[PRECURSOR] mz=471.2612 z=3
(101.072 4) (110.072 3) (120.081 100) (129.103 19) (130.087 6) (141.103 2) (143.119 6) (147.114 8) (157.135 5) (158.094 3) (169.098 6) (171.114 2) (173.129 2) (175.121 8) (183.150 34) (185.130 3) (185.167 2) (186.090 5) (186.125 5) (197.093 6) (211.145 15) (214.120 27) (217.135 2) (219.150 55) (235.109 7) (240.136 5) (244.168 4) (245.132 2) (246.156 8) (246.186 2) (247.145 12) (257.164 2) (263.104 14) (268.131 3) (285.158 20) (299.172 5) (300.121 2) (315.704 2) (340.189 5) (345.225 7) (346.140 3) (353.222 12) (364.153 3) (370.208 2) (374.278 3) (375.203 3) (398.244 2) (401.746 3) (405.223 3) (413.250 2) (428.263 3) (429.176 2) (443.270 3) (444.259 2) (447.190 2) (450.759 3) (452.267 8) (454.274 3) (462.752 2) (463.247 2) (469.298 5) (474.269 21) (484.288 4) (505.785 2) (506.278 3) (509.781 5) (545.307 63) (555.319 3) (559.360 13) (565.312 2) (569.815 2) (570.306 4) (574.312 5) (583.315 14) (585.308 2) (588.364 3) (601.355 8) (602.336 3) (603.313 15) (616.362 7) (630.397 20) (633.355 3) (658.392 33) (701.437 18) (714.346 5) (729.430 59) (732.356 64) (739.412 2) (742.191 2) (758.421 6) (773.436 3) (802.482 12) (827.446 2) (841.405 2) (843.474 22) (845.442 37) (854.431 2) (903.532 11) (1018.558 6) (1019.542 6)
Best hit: FVFDTTAAGQKVK
Certainty: near certain, 99%
Next best: none in contention
Chemical formula: C65H102N16O19; Calculated mass: 1410.7507 Da; Cleavages seen: 10 of 12; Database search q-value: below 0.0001; Observed mass: 1410.762 Da
Ion assignments: immonium F (120.081), a2 (219.150), y6 (630.397), y1-H2O (129.103), y7 (701.437), y11++ (583.315), y5 (559.360), y8 (802.482), b2 (247.145), y9 (903.532), y1 (147.114), y9++ (452.267), y10 (1018.558), y1-NH3 (130.087), y10++ (509.781), y10+++ (340.189), y11-H2O++ (574.312), immonium Q (101.072), y3 (374.278), internal-FDT (364.153), y8++ (401.746), internal-FDT-H2O (346.140), y9-H2O++ (443.270), y2 (246.186), internal-GQKV (413.250), y6++ (315.704)

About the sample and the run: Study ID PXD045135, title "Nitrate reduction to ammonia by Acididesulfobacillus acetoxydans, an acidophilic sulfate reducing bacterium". The sample material stems from Acididesulfobacillus acetoxydans. Sample conditions: strain: DSM 29876; material: cells; medium: anoxic basal medium with glycerol and yeast extract; time: mid-exponential phase; treatment: nitrate as electron acceptor (20 mM nitrate). Proteolysis: trypsin. Acquired on Orbitrap Exploris 480 with HCD.